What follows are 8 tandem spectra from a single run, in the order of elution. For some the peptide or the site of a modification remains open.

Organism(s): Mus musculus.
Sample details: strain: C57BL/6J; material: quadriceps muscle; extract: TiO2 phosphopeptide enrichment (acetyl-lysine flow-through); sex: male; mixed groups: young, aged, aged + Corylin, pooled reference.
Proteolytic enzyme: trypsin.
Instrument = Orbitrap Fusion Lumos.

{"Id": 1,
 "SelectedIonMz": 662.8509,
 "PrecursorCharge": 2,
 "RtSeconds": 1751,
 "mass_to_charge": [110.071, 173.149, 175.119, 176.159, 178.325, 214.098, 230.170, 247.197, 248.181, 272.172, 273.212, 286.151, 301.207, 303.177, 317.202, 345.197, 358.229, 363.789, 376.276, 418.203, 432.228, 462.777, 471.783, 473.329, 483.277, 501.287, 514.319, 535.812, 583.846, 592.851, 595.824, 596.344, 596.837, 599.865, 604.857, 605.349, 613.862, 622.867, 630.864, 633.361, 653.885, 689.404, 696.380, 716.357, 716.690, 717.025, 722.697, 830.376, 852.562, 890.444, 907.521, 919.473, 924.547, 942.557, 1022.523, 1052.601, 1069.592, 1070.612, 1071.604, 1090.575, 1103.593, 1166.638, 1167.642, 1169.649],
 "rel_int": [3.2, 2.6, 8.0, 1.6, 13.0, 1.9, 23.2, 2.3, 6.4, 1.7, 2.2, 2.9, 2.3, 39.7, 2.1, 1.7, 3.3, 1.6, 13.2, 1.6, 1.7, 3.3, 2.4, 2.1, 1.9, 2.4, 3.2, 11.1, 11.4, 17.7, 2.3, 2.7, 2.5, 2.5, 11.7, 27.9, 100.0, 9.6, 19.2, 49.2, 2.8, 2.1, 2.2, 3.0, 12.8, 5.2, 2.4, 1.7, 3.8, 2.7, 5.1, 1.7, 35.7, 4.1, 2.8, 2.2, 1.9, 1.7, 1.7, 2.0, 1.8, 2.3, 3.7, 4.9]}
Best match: [TMT6plex]-QLS[Phospho]RIDQR (confidence 55%)
Fragment annotation:
175.119: y1
303.177: y2
418.203: y3
358.229: b1
1022.523: b6
286.151: y2-NH3
924.547: b6-H3PO4
462.777: b6-H3PO4^2+
1052.601: b7-H3PO4
613.862: precursor-H3PO4^2+
230.170: cleaved tag

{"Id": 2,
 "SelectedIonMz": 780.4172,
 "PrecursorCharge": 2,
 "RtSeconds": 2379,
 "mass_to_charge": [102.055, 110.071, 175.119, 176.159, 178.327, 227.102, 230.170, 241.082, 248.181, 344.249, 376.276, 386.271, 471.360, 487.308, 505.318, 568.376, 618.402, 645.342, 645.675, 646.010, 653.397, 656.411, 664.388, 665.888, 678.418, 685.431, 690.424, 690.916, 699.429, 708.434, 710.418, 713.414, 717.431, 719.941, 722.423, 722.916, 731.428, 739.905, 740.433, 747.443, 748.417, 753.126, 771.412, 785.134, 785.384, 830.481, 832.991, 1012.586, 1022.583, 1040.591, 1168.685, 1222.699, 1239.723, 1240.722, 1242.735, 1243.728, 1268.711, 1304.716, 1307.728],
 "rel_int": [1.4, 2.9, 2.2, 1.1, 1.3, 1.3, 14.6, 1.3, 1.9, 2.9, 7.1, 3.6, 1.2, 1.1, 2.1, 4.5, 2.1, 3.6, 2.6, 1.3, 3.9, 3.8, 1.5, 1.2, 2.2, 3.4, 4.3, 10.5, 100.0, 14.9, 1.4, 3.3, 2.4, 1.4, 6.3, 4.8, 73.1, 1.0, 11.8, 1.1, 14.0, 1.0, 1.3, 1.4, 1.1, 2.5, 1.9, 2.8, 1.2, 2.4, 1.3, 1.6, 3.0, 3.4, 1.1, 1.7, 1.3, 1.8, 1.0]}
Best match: [TMT6plex]-RLS[Phospho]M[Oxidation]EIEK[TMT6plex] (confidence 90%)
Modifications: a TMT 6/10/11-plex tag on the N-terminus, phosphorylation on S3, oxidation on M4 and a TMT 6/10/11-plex tag on K8 | From protein: Merlin (Nf2, P46662) | Position in protein: 516-523
Fragment annotation:
376.276: y1
505.318: y2
618.402: y3
747.443: y4
386.271: b1
487.308: y2-H2O
830.481: y5-CH4SO
568.376: b3-H3PO4
471.360: a2
731.428: precursor-H3PO4^2+
748.417: precursor-CH4SO^2+
771.412: precursor-H2O^2+
102.055: imm. E
230.170: cleaved tag

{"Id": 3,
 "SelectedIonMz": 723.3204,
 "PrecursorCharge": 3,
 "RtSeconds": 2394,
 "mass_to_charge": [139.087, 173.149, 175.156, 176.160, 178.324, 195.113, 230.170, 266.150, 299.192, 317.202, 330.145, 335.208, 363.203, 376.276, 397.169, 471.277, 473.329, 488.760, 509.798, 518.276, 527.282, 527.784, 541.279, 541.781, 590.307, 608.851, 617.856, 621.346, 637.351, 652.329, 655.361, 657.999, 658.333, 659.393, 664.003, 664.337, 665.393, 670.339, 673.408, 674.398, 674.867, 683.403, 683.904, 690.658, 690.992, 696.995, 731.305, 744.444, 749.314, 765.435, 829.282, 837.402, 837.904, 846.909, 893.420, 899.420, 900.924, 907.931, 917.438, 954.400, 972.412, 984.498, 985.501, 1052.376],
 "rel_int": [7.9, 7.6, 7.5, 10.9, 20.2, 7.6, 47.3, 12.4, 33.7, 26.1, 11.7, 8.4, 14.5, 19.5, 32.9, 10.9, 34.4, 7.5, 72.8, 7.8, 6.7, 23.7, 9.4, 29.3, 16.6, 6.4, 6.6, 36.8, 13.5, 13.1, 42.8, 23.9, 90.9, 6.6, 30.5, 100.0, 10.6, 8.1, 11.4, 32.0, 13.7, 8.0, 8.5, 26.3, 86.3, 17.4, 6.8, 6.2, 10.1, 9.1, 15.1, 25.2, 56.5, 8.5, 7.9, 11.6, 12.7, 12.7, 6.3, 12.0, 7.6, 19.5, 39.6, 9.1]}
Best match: [TMT6plex]-S[Phospho]PGC[Methylthio]EPGS[Phospho]PRYEPK[TMT6plex] (confidence 65%)
Fragment annotation:
376.276: y1
473.329: y2
765.435: y4
509.798: y6^2+
670.339: y9^2+
397.169: b1
829.282: b5
621.346: y9-H3PO4^2+
837.402: y13-H3PO4^2+
731.305: b5-H3PO4
1052.376: b8-H3PO4
690.658: precursor-H3PO4^3+
230.170: cleaved tag

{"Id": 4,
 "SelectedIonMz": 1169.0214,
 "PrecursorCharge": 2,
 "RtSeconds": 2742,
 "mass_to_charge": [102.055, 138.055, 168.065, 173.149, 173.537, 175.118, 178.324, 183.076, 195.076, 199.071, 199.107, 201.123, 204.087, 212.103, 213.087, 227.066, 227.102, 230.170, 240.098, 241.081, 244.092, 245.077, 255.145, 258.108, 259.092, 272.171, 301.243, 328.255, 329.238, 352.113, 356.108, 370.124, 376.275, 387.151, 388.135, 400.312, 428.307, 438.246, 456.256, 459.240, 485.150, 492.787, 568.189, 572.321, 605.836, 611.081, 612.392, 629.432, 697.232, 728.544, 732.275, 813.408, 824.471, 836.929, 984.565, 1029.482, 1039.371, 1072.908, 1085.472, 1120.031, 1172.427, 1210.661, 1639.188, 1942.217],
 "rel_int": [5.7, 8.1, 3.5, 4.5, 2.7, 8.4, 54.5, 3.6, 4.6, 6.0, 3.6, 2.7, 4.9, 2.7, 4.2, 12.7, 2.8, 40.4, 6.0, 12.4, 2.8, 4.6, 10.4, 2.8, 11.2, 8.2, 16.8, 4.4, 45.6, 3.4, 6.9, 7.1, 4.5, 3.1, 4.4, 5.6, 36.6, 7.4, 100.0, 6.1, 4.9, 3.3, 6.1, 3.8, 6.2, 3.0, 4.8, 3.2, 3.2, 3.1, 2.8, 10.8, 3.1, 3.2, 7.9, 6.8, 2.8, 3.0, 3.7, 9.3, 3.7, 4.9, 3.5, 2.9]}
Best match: [TMT6plex]-VVPSPDS[Phospho]DSDTDLEDPSPR (confidence 65%); or [TMT6plex]-VVPSPDSDS[Phospho]DTDLEDPSPR (confidence 25%)
Localization is not certain.
From protein: Carbohydrate-responsive element-binding protein (Mlxipl, Q99MZ3) | Position in protein: 17-35
Fragment annotation, taking the likeliest candidate:
175.118: y1
272.171: y2
456.256: y4
813.408: y7
1029.482: y9
329.238: b1
428.307: b2
612.392: b4
824.471: b6
255.145: y2-NH3
438.246: y4-H2O
301.243: a1
400.312: a2
1120.031: precursor-H3PO4^2+
213.087: internal-PD
227.066: internal-ED-H2O
245.077: internal-ED
102.055: imm. E
230.170: cleaved tag

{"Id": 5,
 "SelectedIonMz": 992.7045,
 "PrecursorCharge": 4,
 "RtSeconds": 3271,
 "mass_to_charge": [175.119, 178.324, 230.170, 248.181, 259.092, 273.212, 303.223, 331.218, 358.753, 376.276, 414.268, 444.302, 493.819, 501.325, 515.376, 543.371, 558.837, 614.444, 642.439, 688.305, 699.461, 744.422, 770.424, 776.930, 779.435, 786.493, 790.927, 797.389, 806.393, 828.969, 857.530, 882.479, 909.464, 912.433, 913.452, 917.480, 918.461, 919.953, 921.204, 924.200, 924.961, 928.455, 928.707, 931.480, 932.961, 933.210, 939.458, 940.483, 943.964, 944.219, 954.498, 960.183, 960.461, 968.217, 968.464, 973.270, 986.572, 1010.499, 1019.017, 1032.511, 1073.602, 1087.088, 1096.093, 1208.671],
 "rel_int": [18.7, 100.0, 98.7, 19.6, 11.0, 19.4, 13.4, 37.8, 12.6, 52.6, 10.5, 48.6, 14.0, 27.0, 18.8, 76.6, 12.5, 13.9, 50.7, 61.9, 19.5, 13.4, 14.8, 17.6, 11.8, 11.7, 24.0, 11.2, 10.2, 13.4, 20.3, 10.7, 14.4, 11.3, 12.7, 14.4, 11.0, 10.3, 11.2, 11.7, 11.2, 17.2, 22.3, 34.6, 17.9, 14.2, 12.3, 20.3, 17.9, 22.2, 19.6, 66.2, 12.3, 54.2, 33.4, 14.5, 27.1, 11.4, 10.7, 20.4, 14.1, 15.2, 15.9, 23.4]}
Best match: no peptide assigned

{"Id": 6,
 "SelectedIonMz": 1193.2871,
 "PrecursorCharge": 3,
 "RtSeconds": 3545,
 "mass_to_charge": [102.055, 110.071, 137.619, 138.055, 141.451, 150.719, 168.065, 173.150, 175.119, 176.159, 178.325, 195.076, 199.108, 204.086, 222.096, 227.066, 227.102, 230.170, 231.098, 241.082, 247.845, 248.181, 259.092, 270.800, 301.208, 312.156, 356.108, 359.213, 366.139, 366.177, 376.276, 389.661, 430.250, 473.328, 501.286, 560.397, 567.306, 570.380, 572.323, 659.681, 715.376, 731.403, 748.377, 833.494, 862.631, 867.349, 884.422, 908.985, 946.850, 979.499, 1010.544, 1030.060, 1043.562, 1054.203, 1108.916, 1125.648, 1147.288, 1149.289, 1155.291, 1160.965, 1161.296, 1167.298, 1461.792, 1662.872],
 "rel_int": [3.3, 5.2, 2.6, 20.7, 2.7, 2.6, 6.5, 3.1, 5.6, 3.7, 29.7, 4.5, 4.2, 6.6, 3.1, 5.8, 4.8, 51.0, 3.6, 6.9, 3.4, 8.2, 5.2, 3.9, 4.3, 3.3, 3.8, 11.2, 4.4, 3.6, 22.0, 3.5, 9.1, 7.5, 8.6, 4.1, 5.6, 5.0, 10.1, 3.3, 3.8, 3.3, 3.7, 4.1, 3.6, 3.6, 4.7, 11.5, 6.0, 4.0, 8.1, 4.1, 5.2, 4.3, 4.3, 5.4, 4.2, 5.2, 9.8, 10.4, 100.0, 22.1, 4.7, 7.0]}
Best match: [TMT6plex]-EAAAVGSSSK[TMT6plex]DERSPQNLS[Phospho]HAVEEALK[TMT6plex] (confidence 45%); or [TMT6plex]-EAAAVGSSSK[TMT6plex]DERS[Phospho]PQNLSHAVEEALK[TMT6plex] (confidence 45%)
Localization is not certain.
From protein: Symplekin (Sympk, Q80X82) | Position in protein: 1247-1273
Fragment annotation, taking the likeliest candidate:
376.276: y1
560.397: y3
1125.648: y8
359.213: b1
430.250: b2
501.286: b3
572.323: b4
1461.792: b11
731.403: b11^2+
102.055: imm. E
110.071: imm. H
230.170: cleaved tag

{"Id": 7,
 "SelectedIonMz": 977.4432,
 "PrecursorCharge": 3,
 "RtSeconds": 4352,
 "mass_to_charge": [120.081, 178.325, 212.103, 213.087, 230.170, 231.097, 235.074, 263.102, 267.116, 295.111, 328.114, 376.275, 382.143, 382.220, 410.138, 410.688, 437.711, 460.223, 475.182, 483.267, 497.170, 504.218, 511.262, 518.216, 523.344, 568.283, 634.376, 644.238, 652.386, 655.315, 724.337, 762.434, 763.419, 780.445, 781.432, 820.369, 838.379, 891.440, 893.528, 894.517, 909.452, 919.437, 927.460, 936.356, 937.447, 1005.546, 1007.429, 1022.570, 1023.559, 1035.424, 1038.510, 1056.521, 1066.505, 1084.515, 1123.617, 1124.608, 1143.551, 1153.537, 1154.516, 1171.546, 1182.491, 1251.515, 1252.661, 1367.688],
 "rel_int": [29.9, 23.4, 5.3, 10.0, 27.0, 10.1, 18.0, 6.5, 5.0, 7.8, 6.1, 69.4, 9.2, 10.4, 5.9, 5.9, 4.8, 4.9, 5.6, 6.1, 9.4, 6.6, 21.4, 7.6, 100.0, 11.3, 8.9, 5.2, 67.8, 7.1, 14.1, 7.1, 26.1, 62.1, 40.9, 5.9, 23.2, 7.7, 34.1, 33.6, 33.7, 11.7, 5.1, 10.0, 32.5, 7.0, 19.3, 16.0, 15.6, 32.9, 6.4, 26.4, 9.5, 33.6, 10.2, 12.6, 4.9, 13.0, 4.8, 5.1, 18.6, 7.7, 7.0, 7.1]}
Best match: not identified

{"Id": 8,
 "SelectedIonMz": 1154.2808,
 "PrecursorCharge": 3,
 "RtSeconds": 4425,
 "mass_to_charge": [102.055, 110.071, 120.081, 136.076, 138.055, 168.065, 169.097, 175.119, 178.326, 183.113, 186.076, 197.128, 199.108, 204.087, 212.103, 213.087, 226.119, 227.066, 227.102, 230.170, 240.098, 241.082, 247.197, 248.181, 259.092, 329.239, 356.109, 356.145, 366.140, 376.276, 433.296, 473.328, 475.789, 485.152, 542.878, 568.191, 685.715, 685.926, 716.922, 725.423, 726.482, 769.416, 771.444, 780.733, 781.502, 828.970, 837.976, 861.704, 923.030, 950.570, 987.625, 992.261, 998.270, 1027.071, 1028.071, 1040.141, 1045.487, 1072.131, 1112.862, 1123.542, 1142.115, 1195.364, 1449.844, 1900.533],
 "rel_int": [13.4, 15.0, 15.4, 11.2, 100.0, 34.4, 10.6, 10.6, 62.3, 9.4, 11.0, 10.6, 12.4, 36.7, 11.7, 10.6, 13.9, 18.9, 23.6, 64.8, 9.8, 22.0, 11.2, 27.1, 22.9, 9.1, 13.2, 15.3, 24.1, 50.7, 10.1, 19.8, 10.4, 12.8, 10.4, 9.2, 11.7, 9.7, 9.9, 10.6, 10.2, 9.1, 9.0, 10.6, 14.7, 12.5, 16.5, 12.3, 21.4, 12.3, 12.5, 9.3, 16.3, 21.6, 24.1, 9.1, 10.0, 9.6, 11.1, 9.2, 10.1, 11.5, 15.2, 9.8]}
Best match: unidentified